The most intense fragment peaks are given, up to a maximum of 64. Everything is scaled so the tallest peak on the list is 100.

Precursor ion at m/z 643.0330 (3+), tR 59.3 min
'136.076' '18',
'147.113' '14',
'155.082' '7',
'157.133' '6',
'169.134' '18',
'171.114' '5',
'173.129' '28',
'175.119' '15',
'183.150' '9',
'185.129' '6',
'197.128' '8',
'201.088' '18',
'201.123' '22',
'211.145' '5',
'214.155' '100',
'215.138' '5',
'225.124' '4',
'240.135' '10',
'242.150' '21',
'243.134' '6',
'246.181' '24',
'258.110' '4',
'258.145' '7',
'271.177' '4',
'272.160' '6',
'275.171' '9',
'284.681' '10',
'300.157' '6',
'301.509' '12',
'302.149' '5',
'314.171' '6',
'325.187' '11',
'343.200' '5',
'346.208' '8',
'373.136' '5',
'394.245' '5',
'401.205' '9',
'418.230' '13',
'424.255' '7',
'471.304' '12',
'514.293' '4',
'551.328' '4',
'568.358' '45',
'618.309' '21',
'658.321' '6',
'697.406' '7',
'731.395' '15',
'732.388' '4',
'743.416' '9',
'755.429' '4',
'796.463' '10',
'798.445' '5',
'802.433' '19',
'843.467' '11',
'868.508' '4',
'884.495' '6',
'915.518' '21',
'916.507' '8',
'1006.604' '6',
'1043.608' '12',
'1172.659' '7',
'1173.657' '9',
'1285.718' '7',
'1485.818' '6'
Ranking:
  (cam)-ALTVAELEKLAIAEGDVK: 70%
Neutral mass: 1926.077 Da
Fragment matches: 147.11 [y1], 157.13 [int LA-CO], 171.11 [int VA], 173.13 [int TV-CO], 185.13 [int LA], 197.13 [int LT-H2O], 201.09 [int AE], 201.12 [int TV], 214.16 [a2], 215.14 [int LT], 225.12 [int EL-H2O], 240.14 [int EK-H2O], 242.15 [b2], 243.13 [int EL], 246.18 [y2], 258.11 [int AEG], 258.15 [int EK], 272.16 [int TVA], 300.16 [int VAE], 314.17 [int AEL], 325.19 [b3-H2O], 343.20 [b3], 373.14 [int AEGD], 401.21 [y4-NH3], 418.23 [y4], 424.26 [b4-H2O], 618.31 [y6], 731.40 [y7], 743.42 [y14 2+], 755.43 [b7], 802.43 [y8], 843.47 [y16 2+], 915.52 [y9], 1043.61 [y10], 1172.66 [y11], 1173.66 [y11 iso1], 1485.82 [y14]

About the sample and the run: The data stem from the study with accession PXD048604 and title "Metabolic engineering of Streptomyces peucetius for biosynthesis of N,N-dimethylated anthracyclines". Sample origin: Streptomyces peucetius subsp. caesius. Protease for the digest: trypsin. The instrument was Q Exactive HF, and the fragmentation method was HCD.